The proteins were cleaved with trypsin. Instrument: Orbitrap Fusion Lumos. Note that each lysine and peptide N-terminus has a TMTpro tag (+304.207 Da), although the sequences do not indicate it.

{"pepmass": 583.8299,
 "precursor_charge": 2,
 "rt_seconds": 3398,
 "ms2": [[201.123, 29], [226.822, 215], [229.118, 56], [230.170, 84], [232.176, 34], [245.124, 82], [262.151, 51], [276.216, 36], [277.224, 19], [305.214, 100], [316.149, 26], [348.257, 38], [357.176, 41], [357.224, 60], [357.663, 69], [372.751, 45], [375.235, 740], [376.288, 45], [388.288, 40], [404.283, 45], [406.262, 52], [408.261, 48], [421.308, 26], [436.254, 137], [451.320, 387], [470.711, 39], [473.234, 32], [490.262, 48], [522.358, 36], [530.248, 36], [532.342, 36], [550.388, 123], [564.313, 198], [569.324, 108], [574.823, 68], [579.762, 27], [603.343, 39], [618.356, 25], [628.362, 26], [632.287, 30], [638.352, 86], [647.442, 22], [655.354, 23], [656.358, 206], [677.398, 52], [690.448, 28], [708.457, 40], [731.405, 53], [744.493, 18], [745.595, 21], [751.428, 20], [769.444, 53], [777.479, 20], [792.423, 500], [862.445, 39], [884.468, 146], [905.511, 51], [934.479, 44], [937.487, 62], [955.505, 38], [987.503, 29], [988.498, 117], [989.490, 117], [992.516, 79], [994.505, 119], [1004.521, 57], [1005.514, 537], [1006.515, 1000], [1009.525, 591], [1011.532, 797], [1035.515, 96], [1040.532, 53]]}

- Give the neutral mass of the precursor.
  From (m/z − 1.00728) × 2 we get 1165.645 Da.

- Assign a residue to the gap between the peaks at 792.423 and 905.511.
  gap=113.088; residue=leucine or isoleucine (L/I); residue mass=113.084

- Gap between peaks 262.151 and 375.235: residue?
  Peak-to-peak difference 113.084; matches leucine or isoleucine (L/I), residue mass 113.084.

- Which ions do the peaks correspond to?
  262.15 = y_2 +SR, 375.24 = y_3 +I, 490.26 = y_4 +D, 603.34 = y_5 +L, 731.41 = y_6 +Q, 436.25 = b_1 +M, 564.31 = b_2 +Q, 677.40 = b_3 +L, 792.42 = b_4 +D, 905.51 = b_5 +I, 245.12 = y_2-NH3, 357.22 = y_3-H2O, 473.23 = y_4-NH3, 408.26 = a_1, 574.82 = parent-H2O^2+, 316.15 = internal DIS, 357.18 = internal QLD, 305.21 = whole tag

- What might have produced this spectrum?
  1. MQLDISR 98%
Likely co-fragmented peptide: TYSLDASGTVK/3 at m/z 584.00, with 451.32 = y_1, 550.39 = y_2, 569.32 = b_2, 656.36 = b_3, 708.46 = y_4, 769.44 = b_4, 884.47 = b_5, 955.51 = b_6